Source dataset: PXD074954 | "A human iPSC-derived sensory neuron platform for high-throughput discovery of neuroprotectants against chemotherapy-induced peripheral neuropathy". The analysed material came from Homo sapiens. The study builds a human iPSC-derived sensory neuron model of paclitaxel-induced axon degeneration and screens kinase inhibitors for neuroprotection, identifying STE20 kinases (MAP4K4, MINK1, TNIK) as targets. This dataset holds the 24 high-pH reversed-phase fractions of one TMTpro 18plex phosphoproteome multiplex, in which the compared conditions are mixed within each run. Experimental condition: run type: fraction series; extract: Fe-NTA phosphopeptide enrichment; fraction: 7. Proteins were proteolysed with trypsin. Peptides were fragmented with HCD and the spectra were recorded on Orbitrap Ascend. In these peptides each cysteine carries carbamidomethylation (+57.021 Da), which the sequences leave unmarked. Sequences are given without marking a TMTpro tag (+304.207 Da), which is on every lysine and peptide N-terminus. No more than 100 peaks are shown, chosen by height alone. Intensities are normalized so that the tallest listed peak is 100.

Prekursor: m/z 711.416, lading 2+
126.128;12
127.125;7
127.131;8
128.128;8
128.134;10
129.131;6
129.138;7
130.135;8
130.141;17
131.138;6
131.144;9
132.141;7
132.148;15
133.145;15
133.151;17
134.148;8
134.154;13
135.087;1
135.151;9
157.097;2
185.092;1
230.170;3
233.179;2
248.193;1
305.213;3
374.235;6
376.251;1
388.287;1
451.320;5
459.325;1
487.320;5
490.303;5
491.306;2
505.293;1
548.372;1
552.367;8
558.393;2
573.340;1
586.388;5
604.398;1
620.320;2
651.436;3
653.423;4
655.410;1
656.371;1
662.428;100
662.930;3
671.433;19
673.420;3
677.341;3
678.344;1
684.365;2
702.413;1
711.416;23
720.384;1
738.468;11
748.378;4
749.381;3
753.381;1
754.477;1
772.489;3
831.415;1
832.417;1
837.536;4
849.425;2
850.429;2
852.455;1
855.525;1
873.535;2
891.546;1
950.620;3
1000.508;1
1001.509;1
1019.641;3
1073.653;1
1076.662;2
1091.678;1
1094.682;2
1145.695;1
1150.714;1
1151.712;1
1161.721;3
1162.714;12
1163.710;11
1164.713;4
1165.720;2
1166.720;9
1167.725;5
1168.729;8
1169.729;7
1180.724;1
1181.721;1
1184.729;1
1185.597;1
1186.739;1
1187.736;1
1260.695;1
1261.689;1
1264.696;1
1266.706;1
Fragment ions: 451.320 y1, 552.367 y2, 651.436 y3, 738.468 y4, 837.536 y5, 950.620 y6, 684.365 b3, 487.320 b2-H3PO4, 586.388 b3-H3PO4, 673.420 b4-H3PO4, 753.381 b4-H2O, 772.489 b5-H3PO4, 852.455 b5-H2O, 873.535 b6-H3PO4, 656.371 a3, 662.428 prec-H3PO4 2+, 702.413 prec-H2O 2+, 711.416 prec 2+, 305.213 cleaved tag, 126.128 tag reporter, 127.125 tag reporter, 127.131 tag reporter, 128.128 tag reporter, 128.134 tag reporter, 129.131 tag reporter, 129.138 tag reporter, 130.135 tag reporter, 130.141 tag reporter, 131.138 tag reporter, 131.144 tag reporter, 132.141 tag reporter, 132.148 tag reporter, 133.145 tag reporter, 133.151 tag reporter, 134.148 tag reporter, 134.154 tag reporter, 135.151 tag reporter, 662.930 prec-H3PO4 2+ isotope
Assignment: S(ph)LVSVTK
Conf.: very high
Modified residues: phosphorylation on S1
Formula: C48[13C]14H111N10[15N]4O20P
Monoisotopic mass: 1420.8188 Da
Cleavages seen: 6 of 6
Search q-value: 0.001
Neutral mass: 1420.817 Da
Residues whose order the peaks leave open: none